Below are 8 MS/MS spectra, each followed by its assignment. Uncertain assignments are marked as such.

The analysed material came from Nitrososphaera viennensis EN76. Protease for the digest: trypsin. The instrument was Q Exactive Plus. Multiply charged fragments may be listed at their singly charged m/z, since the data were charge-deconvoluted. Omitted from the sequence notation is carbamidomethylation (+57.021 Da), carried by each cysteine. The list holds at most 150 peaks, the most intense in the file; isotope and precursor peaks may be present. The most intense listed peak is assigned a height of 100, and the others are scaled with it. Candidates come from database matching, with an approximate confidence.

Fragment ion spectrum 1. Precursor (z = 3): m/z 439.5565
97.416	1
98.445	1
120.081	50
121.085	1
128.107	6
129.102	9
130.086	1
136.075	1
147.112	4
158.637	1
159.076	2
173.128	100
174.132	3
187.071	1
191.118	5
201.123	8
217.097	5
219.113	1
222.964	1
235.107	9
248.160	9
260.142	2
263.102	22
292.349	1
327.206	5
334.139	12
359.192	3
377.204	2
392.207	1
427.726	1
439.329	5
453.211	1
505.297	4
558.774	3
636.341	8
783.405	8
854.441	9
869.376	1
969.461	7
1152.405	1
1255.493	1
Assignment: SIFDAFMKETK
Posterior probability: 0.99
Molecular formula: C60H93N13O18S | Monoisotopic mass: 1315.6482 Da | Matched intensity: 91%
Annotation: 173.128: a(2)+; 120.081: F immonium; 263.102: FD internal; 334.139: FDA internal; 248.160: y(2)+; 129.102: y(1)-H2O+; 235.107: FD-CO internal; 854.441: y(7)+; 636.341: y(5)+; 201.123: b(2)+; 783.405: y(6)+; 969.461: y(8)+; 191.118: AF-CO internal; 147.112: y(1)+; 505.297: y(4)+; 174.132: a(2)+ isotope; 558.774: y(9)++; 359.192: y(3)-H2O+; 260.142: MK internal; 159.076: DA-CO internal; 377.204: y(3)+; 427.726: y(7)++; 130.086: y(1)-NH3+; 121.085: F immonium isotope; 392.207: y(6)++; 219.113: AF internal; 187.071: DA internal

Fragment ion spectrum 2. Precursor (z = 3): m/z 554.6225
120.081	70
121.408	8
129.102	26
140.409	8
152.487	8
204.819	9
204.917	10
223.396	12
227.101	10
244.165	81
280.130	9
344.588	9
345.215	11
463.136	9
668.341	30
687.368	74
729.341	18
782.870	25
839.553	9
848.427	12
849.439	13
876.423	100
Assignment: DTLRGEGFVEVNTPK
Posterior probability: 0.90
Molecular formula: C72H116N20O25 | Monoisotopic mass: 1660.8420 Da | Matched intensity: 67%
Annotation: 876.423: b(8)+; 244.165: y(2)+; 687.368: y(6)+; 120.081: F immonium; 129.102: y(1)-H2O+; 848.427: a(8)+; 345.215: y(3)+

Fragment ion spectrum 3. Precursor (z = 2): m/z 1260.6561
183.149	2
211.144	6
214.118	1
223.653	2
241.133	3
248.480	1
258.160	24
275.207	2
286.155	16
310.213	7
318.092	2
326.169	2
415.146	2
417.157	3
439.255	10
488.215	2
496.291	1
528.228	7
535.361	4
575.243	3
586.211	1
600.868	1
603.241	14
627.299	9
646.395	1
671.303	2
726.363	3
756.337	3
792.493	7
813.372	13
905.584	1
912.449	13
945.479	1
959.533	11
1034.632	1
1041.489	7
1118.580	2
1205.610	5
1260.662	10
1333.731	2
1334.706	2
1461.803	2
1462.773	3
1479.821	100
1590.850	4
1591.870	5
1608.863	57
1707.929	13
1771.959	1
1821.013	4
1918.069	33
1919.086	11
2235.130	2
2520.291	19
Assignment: WVSDDPLVEPNYAEIKEFLKK
Posterior probability: 0.99
Molecular formula: C118H178N26O35 | Monoisotopic mass: 2519.2948 Da | Matched intensity: 87%
Annotation: 1479.821: y(12)+; 1608.863: y(13)+; 1918.069: y(16)+; 258.160: a(2)+; 2520.291: prec+; 286.155: b(2)+; 603.241: b(5)+; 813.372: b(7)+; 1707.929: y(14)+; 912.449: b(8)+; 959.533: y(16)++; 1919.086: y(16)+ isotope; 1260.662: prec++; 439.255: PLVE internal; 1041.489: b(9)+; 792.493: y(6)+; 310.213: PLV internal; 211.144: PL internal; 1590.850: y(13)-H2O+; 535.361: y(4)+; 1821.013: y(15)+; 575.243: a(5)+; 275.207: y(2)+; 415.146: SDDP internal; 183.149: PL-CO internal; 326.169: DPL internal; 488.215: b(4)+; 1461.803: y(12)-H2O+; 318.092: SDD internal; 1034.632: y(8)+; 905.584: y(7)+; 646.395: y(5)-H2O+

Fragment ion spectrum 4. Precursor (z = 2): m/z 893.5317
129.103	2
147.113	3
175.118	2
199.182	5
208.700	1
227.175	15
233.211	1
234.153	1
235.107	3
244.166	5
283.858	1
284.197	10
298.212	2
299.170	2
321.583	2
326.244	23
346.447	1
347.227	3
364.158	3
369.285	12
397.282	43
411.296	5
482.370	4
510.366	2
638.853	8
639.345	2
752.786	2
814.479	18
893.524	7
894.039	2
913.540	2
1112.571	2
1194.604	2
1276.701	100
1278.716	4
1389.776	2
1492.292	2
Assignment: LLVAIPEHVPVRDSIK
Posterior probability: 0.99
Molecular formula: C82H140N22O22 | Monoisotopic mass: 1785.0513 Da | Matched intensity: 83%
Annotation: 1276.701: y(11)+; 397.282: b(4)+; 326.244: b(3)+; 814.479: y(7)+; 227.175: b(2)+; 369.285: a(4)+; 284.197: LVA internal; 638.853: y(11)++; 199.182: a(2)+; 482.370: a(5)+; 347.227: y(3)+; 147.113: y(1)+; 913.540: y(8)+; 1389.776: y(12)+; 129.103: y(1)-H2O+; 510.366: b(5)+

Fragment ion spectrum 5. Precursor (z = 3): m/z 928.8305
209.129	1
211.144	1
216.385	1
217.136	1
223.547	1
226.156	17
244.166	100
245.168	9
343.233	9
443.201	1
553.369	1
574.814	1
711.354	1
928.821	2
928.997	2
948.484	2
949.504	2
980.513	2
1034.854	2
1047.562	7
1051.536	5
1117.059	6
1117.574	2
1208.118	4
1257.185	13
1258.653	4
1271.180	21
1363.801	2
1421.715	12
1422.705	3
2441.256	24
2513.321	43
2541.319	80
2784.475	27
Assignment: MIGDRVYLVTASDLYSYRQPLVPK
Posterior probability: 0.90
Molecular formula: C127H202N32O36S | Monoisotopic mass: 2783.4680 Da | Matched intensity: 81%
Annotation: 244.166: y(2)+; 2541.319: b(22)+; 2513.321: a(22)+; 2784.475: prec+; 1271.180: b(22)++; 226.156: y(2)-H2O+; 1421.715: b(13)+; 245.168: y(2)+ isotope; 343.233: y(3)+; 1047.562: b(9)+; 948.484: b(8)+; 553.369: y(5)+; 217.136: a(2)+; 574.814: b(10)++; 211.144: PL internal; 711.354: b(13)++

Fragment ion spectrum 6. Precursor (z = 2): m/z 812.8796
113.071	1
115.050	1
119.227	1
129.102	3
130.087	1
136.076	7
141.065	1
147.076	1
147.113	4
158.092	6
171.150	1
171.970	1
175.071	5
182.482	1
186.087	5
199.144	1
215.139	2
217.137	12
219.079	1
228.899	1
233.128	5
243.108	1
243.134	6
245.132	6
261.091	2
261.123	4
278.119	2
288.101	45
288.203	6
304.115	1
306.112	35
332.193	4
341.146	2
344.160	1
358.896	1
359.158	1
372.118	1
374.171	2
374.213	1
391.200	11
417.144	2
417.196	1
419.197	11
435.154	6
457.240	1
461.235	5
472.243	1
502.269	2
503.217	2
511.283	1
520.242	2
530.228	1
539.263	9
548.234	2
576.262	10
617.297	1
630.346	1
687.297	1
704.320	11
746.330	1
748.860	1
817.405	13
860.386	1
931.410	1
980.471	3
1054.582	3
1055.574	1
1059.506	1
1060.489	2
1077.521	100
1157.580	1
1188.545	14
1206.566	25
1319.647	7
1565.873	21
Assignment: SSMIEPYLQDENAK
Posterior probability: 0.99
Molecular formula: C69H109N17O26S | Monoisotopic mass: 1623.7450 Da | Matched intensity: 84%
Annotation: 1077.521: y(9)+; 288.101: b(3)-H2O+; 306.112: b(3)+; 1206.566: y(10)+; 1188.545: y(10)-H2O+; 817.405: y(7)+; 217.137: MI-CO internal; 704.320: y(6)+; 419.197: b(4)+; 391.200: a(4)+; 576.262: y(5)+; 539.263: y(9)++; 1319.647: y(11)+; 136.076: Y immonium; 158.092: NA-CO internal; 243.134: IE internal; 245.132: MI internal; 186.087: NA internal; 461.235: y(4)+; 233.128: PY-CO internal; 175.071: b(2)+; 332.193: y(3)+; 261.123: PY internal; 147.113: y(1)+; 980.471: y(8)+; 129.102: y(1)-H2O+; 548.234: b(5)+; 502.269: PYLQ internal; 1060.489: y(9)-NH3+; 520.242: a(5)+; 215.139: IE-CO internal; 278.119: a(3)+; 219.079: SM internal; 687.297: y(6)-NH3+; 530.228: b(5)-H2O+; 746.330: PYLQDE internal; 1059.506: y(9)-H2O+; 130.087: y(1)-NH3+; 617.297: PYLQD internal; 147.076: a(2)+

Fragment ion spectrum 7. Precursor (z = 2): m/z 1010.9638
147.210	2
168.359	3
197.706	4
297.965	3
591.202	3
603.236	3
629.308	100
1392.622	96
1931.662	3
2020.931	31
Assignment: RCELENQYALDPPMER
Posterior probability: 0.60
Annotation: 629.308: y(5)+; 1392.622: b(11)+; 2020.931: prec+

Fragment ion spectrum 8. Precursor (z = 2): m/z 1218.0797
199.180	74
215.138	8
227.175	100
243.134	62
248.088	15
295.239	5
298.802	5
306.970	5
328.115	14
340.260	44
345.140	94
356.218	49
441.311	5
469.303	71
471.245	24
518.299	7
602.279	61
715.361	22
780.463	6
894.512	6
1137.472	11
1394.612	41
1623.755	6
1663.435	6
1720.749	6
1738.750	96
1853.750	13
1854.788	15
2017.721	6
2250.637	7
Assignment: IILEIDPENEDEYFIKEPND
Posterior probability: 0.90
Molecular formula: C109H163N23O40 | Monoisotopic mass: 2434.1428 Da | Matched intensity: 85%
Annotation: 227.175: b(2)+; 1738.750: y(14)+; 345.140: y(3)+; 199.180: a(2)+; 469.303: b(4)+; 243.134: LE internal; 602.279: y(5)+; 356.218: ILE internal; 340.260: b(3)+; 471.245: LEID internal; 715.361: y(6)+; 248.088: y(2)+; 328.115: y(3)-NH3+; 215.138: LE-CO internal; 518.299: FIKE internal; 1720.749: y(14)-H2O+; 441.311: a(4)+